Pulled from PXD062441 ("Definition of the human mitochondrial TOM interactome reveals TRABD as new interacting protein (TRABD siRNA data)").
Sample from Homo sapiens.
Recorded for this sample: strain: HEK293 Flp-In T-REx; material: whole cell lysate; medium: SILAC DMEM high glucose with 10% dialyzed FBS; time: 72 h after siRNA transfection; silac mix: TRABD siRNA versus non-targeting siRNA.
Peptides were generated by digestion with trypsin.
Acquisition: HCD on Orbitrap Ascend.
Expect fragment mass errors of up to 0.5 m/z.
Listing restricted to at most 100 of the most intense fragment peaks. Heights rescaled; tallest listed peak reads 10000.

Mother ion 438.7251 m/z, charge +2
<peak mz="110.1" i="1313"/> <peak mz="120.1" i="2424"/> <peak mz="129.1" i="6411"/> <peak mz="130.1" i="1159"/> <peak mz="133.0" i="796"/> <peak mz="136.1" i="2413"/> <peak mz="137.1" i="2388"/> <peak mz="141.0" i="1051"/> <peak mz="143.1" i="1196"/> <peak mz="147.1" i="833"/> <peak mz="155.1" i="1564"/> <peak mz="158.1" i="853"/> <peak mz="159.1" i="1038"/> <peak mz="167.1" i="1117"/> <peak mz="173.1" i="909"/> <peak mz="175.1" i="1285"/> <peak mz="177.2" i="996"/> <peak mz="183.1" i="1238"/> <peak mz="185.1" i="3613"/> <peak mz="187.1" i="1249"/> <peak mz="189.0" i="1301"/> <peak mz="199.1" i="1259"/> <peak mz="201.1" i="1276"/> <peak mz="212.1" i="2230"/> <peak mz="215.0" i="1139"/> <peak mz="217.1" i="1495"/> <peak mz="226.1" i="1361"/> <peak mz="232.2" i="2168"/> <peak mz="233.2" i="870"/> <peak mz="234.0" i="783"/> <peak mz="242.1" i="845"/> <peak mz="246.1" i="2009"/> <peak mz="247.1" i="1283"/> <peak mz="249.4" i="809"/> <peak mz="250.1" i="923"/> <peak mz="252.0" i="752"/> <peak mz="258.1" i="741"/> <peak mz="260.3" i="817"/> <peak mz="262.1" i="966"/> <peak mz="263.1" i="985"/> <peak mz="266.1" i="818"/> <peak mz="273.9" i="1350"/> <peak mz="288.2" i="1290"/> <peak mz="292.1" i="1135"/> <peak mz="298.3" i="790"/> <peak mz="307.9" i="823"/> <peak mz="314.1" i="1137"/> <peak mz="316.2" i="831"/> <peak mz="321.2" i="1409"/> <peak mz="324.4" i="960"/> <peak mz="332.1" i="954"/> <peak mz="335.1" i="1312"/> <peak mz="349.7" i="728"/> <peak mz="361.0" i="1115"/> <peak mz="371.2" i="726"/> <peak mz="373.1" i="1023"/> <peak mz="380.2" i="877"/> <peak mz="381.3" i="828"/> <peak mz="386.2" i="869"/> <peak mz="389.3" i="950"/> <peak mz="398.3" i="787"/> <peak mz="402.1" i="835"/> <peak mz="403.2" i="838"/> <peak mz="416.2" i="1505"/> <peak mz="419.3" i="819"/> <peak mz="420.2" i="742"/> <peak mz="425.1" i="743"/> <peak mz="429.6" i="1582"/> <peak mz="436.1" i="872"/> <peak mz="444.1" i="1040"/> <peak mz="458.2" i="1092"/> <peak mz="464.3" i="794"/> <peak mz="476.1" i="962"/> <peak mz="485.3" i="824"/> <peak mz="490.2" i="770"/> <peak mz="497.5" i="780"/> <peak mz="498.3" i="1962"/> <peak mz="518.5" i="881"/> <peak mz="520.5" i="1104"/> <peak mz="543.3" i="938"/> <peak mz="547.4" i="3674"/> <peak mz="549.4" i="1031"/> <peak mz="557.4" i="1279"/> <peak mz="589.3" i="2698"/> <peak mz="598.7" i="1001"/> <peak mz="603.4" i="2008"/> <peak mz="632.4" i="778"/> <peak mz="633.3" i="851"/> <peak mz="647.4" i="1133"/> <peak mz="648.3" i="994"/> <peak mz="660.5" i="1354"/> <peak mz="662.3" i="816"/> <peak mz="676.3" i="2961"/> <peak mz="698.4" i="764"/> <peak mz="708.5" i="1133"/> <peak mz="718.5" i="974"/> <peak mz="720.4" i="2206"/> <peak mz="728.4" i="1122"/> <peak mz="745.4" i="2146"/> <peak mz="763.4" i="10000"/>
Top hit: ISEGTGFR(+10.01), 99%
Modified residues: a heavy SILAC label on R8
Matched intensity: 23%
Backbone bonds with an ion: 7 of 7
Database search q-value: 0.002
From protein: Probable ATP-dependent RNA helicase DDX52 (DDX52, Q9Y2R4)
Residues: 257-264
Organism: Homo sapiens
Order not fixed by the main ion series: none
Ion assignments:
imm F: 120.1
a2: 173.1
b2-H2O: 183.1
y1: 185.1
b2: 201.1
y2: 332.1
y3-H2O: 371.2
y3: 389.3
prec-H2O 2+: 429.6
y4: 490.2
y5: 547.4
y6: 676.3
y7: 763.4